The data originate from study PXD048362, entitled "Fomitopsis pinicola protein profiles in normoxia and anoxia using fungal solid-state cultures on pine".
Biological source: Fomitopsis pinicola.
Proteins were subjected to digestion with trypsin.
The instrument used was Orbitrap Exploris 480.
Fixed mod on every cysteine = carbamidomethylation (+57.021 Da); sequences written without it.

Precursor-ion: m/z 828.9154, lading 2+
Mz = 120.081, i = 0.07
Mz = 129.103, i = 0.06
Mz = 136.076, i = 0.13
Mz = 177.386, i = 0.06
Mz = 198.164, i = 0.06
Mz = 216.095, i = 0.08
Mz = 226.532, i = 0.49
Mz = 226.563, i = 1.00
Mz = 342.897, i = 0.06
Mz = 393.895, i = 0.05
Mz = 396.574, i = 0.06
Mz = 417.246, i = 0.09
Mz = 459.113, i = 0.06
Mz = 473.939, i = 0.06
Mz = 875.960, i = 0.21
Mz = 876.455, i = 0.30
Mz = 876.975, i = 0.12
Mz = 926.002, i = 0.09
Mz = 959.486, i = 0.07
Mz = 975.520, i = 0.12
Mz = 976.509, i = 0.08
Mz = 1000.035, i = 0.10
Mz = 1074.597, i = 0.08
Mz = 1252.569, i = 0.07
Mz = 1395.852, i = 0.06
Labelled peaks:
mz,ion
136.076,immonium Y
975.520,y10
417.246,y4
1074.597,y11
216.095,b3
120.081,immonium F
129.103,y1-H2O
Best candidate: SAGYGFVSVATAEAAQK
Reliability: 90%
Not ruled out: none close
Modifications: none; Molecular formula: C73H113N19O25; Monoisotopic mass: 1655.8155 Da; Matched intensity: 17%; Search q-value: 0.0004; Order taken from the database: S1-G3, Y4-F6, S8-E13, A14-K17